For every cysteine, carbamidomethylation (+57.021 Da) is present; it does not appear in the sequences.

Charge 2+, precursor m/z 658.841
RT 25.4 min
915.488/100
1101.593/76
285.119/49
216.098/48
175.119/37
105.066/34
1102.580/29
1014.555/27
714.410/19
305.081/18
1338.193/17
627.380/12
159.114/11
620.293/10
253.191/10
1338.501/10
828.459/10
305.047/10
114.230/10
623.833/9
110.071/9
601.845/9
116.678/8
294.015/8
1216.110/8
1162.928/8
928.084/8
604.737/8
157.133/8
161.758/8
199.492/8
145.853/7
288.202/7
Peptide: SQSVSNSPEIIR
Match confidence: 99%
Intensity explained: 59%; Backbone bonds with an ion: 8 of 11; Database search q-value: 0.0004; From protein: Acetyl-CoA hydrolase (SMACR_09176, A0A8S8ZFY2); Position in protein: 354-365; Protein's organism: Sordaria macrospora; Residues whose order the peaks leave open: S1-Q2, P8-I10
Fragment annotation: 175.119 (y1); 216.098 (b2); 285.119 (b3-H2O); 288.202 (y2); 627.380 (y5); 714.410 (y6); 828.459 (y7); 915.488 (y8); 1014.555 (y9); 1101.593 (y10)

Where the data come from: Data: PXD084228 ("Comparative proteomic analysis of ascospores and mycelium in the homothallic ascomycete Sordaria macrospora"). The sample was sourced from Sordaria macrospora. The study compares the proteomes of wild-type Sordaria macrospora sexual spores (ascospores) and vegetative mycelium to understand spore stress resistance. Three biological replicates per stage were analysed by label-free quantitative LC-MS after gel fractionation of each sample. Proteins were digested with trypsin. Run on Q Exactive HF, fragmented with HCD.